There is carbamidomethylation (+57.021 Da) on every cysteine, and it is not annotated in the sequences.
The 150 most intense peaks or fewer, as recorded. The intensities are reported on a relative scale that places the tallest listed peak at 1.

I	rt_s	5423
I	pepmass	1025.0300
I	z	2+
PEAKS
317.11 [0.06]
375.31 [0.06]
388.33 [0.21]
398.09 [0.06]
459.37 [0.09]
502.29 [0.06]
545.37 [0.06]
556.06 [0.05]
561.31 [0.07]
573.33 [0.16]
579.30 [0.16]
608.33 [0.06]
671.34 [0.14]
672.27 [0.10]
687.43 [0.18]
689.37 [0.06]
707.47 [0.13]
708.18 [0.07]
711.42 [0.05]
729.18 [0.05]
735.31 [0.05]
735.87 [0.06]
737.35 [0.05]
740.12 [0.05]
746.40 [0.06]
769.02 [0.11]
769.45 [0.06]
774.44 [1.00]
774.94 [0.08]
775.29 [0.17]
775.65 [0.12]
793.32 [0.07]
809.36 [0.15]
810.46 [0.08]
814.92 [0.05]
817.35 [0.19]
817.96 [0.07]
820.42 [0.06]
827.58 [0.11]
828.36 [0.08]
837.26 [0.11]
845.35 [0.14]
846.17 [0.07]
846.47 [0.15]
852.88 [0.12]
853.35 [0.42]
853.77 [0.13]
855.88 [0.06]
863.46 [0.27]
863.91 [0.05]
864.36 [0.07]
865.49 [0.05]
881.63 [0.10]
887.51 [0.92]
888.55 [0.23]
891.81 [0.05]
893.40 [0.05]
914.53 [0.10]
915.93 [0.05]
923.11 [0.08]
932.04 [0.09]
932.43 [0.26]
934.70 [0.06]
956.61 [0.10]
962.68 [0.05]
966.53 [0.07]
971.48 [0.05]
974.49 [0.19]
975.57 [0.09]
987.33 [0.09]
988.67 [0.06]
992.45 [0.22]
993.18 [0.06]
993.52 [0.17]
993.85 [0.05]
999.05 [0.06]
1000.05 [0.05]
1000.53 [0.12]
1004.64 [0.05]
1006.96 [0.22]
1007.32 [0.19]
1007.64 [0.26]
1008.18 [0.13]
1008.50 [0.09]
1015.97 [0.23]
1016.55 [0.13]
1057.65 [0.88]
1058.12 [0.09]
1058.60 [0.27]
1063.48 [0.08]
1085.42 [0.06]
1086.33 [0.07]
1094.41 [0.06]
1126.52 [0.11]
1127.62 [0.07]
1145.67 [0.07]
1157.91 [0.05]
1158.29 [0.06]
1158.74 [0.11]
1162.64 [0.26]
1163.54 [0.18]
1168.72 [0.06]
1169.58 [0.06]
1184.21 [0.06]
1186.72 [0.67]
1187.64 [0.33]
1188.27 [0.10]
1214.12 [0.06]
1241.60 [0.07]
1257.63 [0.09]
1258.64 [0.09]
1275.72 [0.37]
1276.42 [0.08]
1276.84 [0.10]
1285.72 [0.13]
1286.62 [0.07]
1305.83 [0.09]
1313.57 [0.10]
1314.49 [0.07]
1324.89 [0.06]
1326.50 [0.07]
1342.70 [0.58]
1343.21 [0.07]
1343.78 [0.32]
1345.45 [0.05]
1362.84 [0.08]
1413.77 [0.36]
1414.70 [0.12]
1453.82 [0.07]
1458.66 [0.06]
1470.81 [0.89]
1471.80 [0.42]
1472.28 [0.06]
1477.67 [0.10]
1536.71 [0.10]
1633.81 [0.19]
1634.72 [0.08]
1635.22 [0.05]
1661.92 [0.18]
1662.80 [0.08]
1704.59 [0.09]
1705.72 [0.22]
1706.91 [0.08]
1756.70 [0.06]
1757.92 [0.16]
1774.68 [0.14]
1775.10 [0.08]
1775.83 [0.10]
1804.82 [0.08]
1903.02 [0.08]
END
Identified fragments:
mz,ion
388.33,y3
459.37,y4
573.33,y5
687.43,y6
774.44,y7
887.51,y8
1000.53,y9
1057.65,y10
1186.72,y11
1285.72,y12
1342.70,y13
1413.77,y14
1470.81,y15
1633.81,y16
881.63,y17++
932.04,y18++
579.30,b5
863.46,b9
992.45,b10
1162.64,b12
1275.72,b13
1362.84,b14
1661.92,b17
1903.02,b19
1168.72,y11-H2O
1169.58,y11-NH3
1453.82,y15-NH3
561.31,b5-H2O
689.37,b7-H2O
746.40,b8-H2O
845.35,b9-H2O
846.47,b9-NH3
974.49,b10-H2O
1145.67,b12-NH3
1257.63,b13-H2O
1458.66,b15-H2O
1757.92,b18-NH3
608.33,a6
707.47,b7 or y14++
1015.97,p-H2O++
846.17,b9-H2O M+1
888.55,y8 M+1
975.57,b10-H2O M+1
1163.54,b12 M+1
1187.64,y11 M+1
1286.62,y12 M+1
1414.70,y14 M+1
1471.80,y15 M+1
1634.72,y16 M+1
1662.80,b17 M+1
Possible sequences:
#1 VSTQYGAGVEGLLSNNAIQK, 99%
Modified residues: none | Theoretical neutral mass: 2048.0538 Da | Intensity explained: 55% | Organism: Prymnesium parvum | Order taken from the database: V1-S2, I18-Q19

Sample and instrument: The analysed material came from Prymnesium parvum. The sample: strain: 12B1; material: lyophilized cell pellet; extract: tryptic peptides (urea/SDS lysate). Cleaved with trypsin. Acquisition: CID on Orbitrap Fusion. Fragment masses are of low resolution, good to about 0.5 m/z.